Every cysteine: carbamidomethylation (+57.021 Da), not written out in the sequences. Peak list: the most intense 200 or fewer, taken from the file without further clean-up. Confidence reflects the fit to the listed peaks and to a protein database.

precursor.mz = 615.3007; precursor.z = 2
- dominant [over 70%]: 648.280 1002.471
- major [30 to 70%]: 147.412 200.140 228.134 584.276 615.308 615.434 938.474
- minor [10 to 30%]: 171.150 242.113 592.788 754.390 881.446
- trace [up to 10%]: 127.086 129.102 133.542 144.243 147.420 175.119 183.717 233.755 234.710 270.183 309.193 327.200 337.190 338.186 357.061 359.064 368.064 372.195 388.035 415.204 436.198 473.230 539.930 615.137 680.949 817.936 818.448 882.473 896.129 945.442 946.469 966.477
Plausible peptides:
#1 NIGPSIPDNM[+15.9949]R (99%)
Mods: oxidation on M10; Calculated mass: 1228.5870 Da; Mass error: -0.1 ppm; Intensity explained: 54%; Backbone bonds with an ion: 5 of 10; From protein: RNA-binding protein 25 (LOC113492755, A0A7E5VD80); Residues: 392-402; Taxon: Trichoplusia ni; Neutral mass: 1228.587 Da; Order not shown by the fragments: N1-I2, P4-I6, P7-D8, N9-M10
Matched peaks:
y1 175.12
y3 436.20
y5 648.28
y8 945.44
y8++ 473.23
y9 1002.47
b2 228.13
y5-CH4SO 584.28
y8-CH4SO 881.45
y9-CH4SO 938.47
a2 200.14
int(GPS) 242.11

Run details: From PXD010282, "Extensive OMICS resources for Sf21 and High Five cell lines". The study's record names Spodoptera frugiperda and Trichoplusia ni. Sample details: strain: High Five; material: cells; extract: tryptic peptides, high pH reversed-phase prefractionated; method: MaxQuant Andromeda peak list, HCD FTMS. The digesting enzyme was trypsin. Fragments with a clear isotope pattern were recalculated as singly charged ions.